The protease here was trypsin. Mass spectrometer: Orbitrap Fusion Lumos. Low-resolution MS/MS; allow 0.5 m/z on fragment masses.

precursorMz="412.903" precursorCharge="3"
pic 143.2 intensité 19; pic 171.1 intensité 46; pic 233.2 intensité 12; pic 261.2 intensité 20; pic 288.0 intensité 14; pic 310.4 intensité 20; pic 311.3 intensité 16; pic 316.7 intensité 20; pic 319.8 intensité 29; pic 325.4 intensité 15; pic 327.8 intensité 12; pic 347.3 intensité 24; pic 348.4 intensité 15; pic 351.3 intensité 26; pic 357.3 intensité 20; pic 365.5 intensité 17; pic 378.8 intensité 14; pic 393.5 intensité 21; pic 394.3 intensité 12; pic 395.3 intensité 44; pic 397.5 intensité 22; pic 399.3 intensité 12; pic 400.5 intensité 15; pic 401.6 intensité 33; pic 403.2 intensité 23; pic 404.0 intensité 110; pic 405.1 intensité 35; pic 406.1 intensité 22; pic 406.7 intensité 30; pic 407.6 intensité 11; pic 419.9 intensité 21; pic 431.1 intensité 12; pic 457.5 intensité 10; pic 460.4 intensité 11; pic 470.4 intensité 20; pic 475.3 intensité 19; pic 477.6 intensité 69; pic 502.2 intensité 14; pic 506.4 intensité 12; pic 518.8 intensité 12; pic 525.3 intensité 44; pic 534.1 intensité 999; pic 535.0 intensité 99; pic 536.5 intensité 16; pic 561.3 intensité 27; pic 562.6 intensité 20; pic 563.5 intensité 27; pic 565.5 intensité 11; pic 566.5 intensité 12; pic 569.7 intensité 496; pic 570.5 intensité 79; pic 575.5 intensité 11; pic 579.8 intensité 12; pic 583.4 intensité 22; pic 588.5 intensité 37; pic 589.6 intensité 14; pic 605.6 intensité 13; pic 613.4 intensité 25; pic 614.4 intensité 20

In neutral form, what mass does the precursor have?
The calculation (m/z − 1.00728) × 3 returns 1235.687 Da.

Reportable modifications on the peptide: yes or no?
None to report.

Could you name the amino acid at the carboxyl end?
K, that is, lysine.

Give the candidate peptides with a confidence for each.
VAIDHILEAQK (prob. 99%)

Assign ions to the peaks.
351.3 [y6++] | 419.9 [y7++] | 534.1 [y9++] | 569.7 [y10++] | 171.1 [b2]